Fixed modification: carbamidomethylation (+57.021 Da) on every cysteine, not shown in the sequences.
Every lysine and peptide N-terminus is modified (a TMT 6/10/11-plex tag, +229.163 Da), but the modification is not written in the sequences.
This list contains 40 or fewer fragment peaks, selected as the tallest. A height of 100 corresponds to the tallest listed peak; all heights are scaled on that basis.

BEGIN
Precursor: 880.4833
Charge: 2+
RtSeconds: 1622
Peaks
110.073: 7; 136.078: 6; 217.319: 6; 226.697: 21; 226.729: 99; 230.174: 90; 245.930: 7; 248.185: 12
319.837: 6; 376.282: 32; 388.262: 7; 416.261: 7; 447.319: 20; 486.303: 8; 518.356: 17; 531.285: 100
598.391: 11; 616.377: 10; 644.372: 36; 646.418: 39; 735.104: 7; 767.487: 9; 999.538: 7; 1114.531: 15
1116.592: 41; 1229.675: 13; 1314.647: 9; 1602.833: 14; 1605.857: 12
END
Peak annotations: tag ion at 230.17 | y1 at 376.28 | a1 at 388.26 | b1 at 416.26 | y2 at 447.32 | y3 at 518.36 | b2 at 531.29 | a3 at 616.38 | b3 at 644.37 | y5 at 646.42 | b7 at 1114.53 | y9 at 1116.59 | y10 at 1229.68
First choice: WDLPEEDGAAAK [99%]
Error: +18.5 ppm
Matched intensity: 64%
Backbone bonds with an ion: 7 of 11
Observed mass: 1758.952 Da
Order not shown by the fragments: P4-D7, G8-A9

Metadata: Origin (species): Arabidopsis thaliana. Experimental condition: material: whole seedlings. The sample was digested using trypsin. The measurements used Q Exactive as the mass spectrometer and HCD for fragmentation.